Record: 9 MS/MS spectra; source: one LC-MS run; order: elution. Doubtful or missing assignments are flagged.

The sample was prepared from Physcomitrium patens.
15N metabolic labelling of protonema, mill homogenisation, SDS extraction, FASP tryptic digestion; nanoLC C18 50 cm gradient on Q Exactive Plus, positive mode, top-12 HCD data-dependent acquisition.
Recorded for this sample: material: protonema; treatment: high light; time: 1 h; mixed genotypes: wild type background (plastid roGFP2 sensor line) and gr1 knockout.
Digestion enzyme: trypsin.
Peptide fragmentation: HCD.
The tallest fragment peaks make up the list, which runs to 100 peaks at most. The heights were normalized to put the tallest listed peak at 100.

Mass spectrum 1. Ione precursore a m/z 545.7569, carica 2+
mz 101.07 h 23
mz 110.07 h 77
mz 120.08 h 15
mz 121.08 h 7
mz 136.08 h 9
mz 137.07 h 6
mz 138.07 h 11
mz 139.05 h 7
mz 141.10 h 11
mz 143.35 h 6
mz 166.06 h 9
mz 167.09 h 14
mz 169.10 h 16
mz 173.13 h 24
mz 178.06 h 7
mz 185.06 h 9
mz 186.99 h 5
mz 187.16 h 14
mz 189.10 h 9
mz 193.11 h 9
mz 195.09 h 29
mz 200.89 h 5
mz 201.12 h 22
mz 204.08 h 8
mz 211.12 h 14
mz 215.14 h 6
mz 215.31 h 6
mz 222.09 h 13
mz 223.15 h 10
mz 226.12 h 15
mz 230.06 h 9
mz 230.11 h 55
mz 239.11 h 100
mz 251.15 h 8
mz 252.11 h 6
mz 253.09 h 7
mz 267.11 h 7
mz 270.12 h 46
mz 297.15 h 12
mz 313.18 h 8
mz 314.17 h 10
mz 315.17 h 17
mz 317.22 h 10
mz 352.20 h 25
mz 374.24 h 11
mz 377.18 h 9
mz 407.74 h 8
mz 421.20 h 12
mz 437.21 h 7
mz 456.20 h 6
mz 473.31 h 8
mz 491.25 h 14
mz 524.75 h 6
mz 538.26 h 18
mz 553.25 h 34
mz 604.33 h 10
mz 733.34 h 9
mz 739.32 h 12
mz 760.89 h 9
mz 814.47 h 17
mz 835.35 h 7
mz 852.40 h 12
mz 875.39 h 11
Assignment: THLADPWHN [confident]
Share of listed intensity explained: 39%; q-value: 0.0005
Matched peaks: 270.12 -> y2 +HN, 456.20 -> y3 +W, 553.25 -> y4 +P, 739.32 -> y6 +AD, 852.40 -> y7 +L, 239.11 -> b2 +TH, 352.20 -> b3 +L, 538.26 -> b5 +AD, 252.11 -> y2-H2O, 253.09 -> y2-NH3, 211.12 -> a2, 421.20 -> internal PWH, 437.21 -> internal HLAD, 110.07 -> imm(H)

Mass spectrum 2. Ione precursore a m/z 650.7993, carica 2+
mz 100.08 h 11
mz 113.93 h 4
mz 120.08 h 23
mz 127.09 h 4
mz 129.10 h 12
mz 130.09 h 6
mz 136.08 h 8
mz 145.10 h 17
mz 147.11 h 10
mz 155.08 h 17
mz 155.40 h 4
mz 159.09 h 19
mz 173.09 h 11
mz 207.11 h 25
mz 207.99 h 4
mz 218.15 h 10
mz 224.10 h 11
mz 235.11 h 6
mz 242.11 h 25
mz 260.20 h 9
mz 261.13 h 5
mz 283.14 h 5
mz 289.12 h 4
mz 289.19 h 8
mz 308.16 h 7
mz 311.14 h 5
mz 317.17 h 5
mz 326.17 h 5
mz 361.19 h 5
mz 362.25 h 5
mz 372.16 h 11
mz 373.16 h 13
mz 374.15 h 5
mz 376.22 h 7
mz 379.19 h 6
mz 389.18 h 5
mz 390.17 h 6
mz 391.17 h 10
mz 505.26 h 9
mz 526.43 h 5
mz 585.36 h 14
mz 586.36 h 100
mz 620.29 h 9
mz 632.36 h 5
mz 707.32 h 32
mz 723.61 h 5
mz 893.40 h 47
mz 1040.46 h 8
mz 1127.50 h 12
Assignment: ATSFWSDESAAK via the M+1 peak [confident]
Share of listed intensity explained: 53%; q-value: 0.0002; Protein's organism: Physcomitrium patens
Matched peaks: 147.11 -> y1 +K, 218.15 -> y2 +A, 289.19 -> y3 +A, 376.22 -> y4 +S, 505.26 -> y5 +E, 620.29 -> y6 +D, 707.32 -> y7 +S, 893.40 -> y8 +W, 1040.46 -> y9 +F, 1127.50 -> y10 +S, 173.09 -> b2 +AT, 129.10 -> y1-H2O, 130.09 -> y1-NH3, 155.08 -> b2-H2O, 242.11 -> b3-H2O, 389.18 -> b4-H2O, 145.10 -> a2, 207.11 -> internal SF-CO, 235.11 -> internal SF, 120.08 -> imm(F), 159.09 -> imm(W)

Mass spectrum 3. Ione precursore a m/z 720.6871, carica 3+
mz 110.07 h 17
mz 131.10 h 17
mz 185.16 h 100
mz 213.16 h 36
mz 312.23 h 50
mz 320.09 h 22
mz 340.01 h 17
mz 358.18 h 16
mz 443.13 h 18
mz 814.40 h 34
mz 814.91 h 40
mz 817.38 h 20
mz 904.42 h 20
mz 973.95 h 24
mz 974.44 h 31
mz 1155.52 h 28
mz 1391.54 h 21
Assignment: IVGDM(ox)PIYVGGHSGDVWANR via the M+1 peak [probable]
Share of listed intensity explained: 70%; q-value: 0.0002; Protein's organism: Physcomitrium patens
Matched peaks: 817.38 -> y7, 904.42 -> y8 +S, 1155.52 -> y11 +GGH, 814.40 -> y15++, 973.95 -> y18++ +GDM(ox), 213.16 -> b2 +IV, 185.16 -> a2, 320.09 -> internal GDM(ox), 358.18 -> internal M(ox)PI, 110.07 -> imm(H), 814.91 -> y15++ M+1

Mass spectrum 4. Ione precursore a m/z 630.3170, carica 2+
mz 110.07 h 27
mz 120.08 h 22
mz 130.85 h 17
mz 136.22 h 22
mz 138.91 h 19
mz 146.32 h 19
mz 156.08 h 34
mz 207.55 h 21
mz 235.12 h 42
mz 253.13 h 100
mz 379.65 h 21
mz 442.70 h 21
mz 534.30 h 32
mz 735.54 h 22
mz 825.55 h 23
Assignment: LPDEDGVPAIPH [probable]
Share of listed intensity explained: 53%; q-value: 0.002; Protein's organism: Physcomitrium patens
Matched peaks: 156.08 -> y1 +H, 253.13 -> y2 +P, 534.30 -> y5 +PAI, 235.12 -> y2-H2O, 110.07 -> imm(H)

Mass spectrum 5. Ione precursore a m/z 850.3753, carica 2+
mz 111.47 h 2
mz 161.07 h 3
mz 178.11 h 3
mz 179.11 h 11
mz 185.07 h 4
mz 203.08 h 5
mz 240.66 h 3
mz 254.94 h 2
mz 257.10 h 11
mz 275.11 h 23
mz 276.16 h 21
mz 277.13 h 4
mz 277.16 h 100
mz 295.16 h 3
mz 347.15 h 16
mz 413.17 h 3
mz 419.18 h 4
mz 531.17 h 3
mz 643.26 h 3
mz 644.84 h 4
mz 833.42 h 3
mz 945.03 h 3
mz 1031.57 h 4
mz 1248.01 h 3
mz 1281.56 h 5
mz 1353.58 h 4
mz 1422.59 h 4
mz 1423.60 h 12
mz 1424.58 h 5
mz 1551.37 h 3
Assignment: unidentified

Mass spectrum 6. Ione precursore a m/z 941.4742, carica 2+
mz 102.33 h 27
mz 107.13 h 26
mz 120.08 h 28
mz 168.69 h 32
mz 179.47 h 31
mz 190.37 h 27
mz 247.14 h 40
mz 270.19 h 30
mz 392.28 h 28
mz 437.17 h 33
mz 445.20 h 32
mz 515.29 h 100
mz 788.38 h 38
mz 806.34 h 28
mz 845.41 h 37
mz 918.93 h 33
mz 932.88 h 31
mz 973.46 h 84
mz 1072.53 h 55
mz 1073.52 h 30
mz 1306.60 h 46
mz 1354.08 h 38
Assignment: VFESISFVQGSGEPGSVR [probable]
Share of listed intensity explained: 49%; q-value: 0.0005; Protein's organism: Physcomitrium patens
Matched peaks: 515.29 -> y5, 788.38 -> y8 +SGE, 845.41 -> y9 +G, 973.46 -> y10 +Q, 1072.53 -> y11 +V, 247.14 -> b2 +VF, 445.20 -> b4-H2O, 120.08 -> imm(F)

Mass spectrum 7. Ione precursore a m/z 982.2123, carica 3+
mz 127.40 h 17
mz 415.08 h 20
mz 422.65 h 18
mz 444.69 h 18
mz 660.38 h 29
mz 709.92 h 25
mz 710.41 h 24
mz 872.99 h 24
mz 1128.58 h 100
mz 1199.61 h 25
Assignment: VLHPPAPVATPPVAAVQVAPEPAAPEVYR via the M+1 peak [possible]
Matched peaks: 1128.58 -> y10, 1199.61 -> y11 +A, 709.92 -> b15++

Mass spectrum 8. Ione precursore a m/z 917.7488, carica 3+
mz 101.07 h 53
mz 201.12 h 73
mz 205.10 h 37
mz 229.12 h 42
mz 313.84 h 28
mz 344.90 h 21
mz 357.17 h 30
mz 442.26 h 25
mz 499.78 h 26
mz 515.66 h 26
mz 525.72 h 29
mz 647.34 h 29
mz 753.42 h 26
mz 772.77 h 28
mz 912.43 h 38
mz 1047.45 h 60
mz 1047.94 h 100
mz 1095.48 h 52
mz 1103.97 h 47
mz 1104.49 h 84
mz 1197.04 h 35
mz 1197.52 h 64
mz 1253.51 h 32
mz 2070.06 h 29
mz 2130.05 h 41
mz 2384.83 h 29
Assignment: DLQWLGLEWDEGPDKEGEC(cam)GPYR via the M+2 peak [possible]
Matched peaks: 1095.48 -> y9, 1047.45 -> y18++, 1103.97 -> y19++ +L, 1197.04 -> y20++ +W, 229.12 -> b2 +DL, 357.17 -> b3 +Q, 1197.52 -> b21-H2O++, 201.12 -> a2, 101.07 -> imm(Q), 1047.94 -> y18++ M+1

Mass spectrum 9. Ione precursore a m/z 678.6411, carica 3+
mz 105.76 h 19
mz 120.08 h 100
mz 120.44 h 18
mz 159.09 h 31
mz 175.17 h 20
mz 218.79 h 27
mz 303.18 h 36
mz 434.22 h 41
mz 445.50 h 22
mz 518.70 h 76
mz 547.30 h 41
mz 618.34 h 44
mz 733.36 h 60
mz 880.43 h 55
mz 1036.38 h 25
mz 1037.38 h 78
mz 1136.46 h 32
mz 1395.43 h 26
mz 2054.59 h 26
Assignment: QPTHC(cam)WEDVFDAIMGAR via the M+1 peak [probable]
Share of listed intensity explained: 75%; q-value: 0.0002; Protein's organism: Physcomitrium patens
Matched peaks: 303.18 -> y3 +GAR, 434.22 -> y4 +M, 547.30 -> y5 +I, 618.34 -> y6 +A, 733.36 -> y7 +D, 880.43 -> y8 +F, 1036.38 -> b8-H2O, 1037.38 -> b8-NH3, 518.70 -> b8-H2O++, 120.08 -> imm(F), 159.09 -> imm(W)